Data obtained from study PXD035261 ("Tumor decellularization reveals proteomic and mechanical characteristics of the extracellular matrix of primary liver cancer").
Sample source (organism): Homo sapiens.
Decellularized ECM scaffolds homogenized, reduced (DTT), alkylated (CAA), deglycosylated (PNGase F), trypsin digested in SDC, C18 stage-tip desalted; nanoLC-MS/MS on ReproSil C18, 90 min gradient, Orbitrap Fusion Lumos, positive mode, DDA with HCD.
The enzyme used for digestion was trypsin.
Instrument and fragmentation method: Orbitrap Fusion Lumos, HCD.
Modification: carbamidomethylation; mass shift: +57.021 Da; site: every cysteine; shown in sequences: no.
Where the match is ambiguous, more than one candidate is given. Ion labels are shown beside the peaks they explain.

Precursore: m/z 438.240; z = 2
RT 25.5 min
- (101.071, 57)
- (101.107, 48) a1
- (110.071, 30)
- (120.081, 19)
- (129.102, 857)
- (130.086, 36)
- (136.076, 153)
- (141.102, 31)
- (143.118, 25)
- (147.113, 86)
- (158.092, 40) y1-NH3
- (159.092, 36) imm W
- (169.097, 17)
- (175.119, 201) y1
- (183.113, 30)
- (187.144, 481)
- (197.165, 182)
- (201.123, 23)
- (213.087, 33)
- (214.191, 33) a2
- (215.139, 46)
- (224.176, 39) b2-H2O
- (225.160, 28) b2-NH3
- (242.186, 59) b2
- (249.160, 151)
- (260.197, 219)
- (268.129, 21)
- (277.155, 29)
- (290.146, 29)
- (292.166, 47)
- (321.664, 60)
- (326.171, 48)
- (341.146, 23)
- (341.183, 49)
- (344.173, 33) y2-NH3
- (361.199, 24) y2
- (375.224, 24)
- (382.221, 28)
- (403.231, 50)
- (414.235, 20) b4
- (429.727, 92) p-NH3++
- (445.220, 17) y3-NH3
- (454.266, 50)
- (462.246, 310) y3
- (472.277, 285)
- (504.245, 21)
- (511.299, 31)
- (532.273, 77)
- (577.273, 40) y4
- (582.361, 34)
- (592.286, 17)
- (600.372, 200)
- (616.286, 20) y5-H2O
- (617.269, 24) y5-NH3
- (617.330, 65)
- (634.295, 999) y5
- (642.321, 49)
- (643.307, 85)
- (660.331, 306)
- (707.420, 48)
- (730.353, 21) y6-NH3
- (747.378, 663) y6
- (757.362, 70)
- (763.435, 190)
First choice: KIGDTWR, secure, 99%
Modifications: none
Calculated monoisotopic mass: 874.4661 Da
Share of listed intensity explained: 38%
Bonds covered: 6 of 6
Source protein: Fibronectin (FN1, P02751)
Position in protein: 149-155
Species: Homo sapiens
Precursor neutral mass: 874.465 Da
Order not fixed by the main ion series: none